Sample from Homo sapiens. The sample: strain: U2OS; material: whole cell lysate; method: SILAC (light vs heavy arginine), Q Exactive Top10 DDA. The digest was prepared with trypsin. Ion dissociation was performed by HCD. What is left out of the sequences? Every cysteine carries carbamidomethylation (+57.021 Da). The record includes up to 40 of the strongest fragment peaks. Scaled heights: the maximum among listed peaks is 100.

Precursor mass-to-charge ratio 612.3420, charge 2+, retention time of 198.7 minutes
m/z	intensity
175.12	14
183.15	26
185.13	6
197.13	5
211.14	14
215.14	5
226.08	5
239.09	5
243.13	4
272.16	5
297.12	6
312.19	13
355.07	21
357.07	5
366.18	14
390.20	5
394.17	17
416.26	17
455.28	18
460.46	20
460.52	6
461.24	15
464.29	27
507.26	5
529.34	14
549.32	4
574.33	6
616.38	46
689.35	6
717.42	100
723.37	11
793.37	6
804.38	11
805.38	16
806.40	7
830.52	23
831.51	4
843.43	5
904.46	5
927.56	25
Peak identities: 175.12 is y1+ | 416.26 is y3+ | 529.34 is y4+ | 616.38 is y5+ | 717.42 is y6+ | 830.52 is y7+ | 927.56 is y8+ | 464.29 is y8++ | 226.08 is b2+ | 297.12 is b3+ | 394.17 is b4+ | 455.28 is y8-H2O++ | 366.18 is a4+ | 183.15 is int PL-CO | 197.13 is int LT-H2O | 211.14 is int PL | 215.14 is int LT | 312.19 is int PLT
Top candidate: [Gln->pyro-Glu]-QNAPLTSIQIR (confidence 0.99)
Elemental formula: C53H90N16O17; Monoisotopic mass: 1222.6670 Da; Precursor error: +2.0 ppm; Bond coverage: 8 of 10; Species: Homo sapiens; Order not fixed by the main ion series: Q1-N2, Q9-I10